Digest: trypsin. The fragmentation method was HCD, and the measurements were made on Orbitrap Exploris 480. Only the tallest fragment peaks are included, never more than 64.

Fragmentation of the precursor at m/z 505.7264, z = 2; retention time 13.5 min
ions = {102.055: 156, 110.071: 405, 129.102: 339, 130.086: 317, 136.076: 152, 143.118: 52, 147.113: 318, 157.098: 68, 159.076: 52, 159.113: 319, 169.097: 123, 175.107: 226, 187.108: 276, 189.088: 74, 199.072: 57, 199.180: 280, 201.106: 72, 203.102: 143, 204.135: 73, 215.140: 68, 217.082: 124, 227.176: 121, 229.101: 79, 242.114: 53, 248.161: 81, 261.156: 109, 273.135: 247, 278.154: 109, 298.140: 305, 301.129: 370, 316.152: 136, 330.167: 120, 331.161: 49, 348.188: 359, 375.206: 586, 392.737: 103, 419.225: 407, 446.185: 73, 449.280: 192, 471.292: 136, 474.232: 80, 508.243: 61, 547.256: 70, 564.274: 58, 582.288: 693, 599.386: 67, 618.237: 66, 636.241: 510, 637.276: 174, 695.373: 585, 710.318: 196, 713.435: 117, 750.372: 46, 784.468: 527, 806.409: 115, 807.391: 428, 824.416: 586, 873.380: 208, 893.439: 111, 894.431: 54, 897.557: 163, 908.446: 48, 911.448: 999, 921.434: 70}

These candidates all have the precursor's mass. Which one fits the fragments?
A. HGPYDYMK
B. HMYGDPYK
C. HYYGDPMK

C: HYYGDPMK. Counting the matched b and y ions gives 3 for A, 2 for B and 8 for C.

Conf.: 0.99
Fragment assignments: imm H 110.071 | y1-H2O+ 129.102 | y1-NH3+ 130.086 | imm Y 136.076 | y1+ 147.113 | a2+ 273.135 | y2+ 278.154 | b2+ 301.129 | y3+ 375.206 | b3-H2O+ 446.185 | y5+ 547.256 | b5-H2O+ 618.237 | b5+ 636.241 | y6+ 710.318 | y7+ 873.380
Apparently also in the isolation window: VSELYASNK, 2+, precursor 505.76. Ions: b2+ 187.108 | y2+ 261.156 | b3+ 316.152 | y3+ 348.188 | y4+ 419.225 | y5+ 582.288 | y6+ 695.373 | b7+ 750.372 | y7+ 824.416 | y8+ 911.448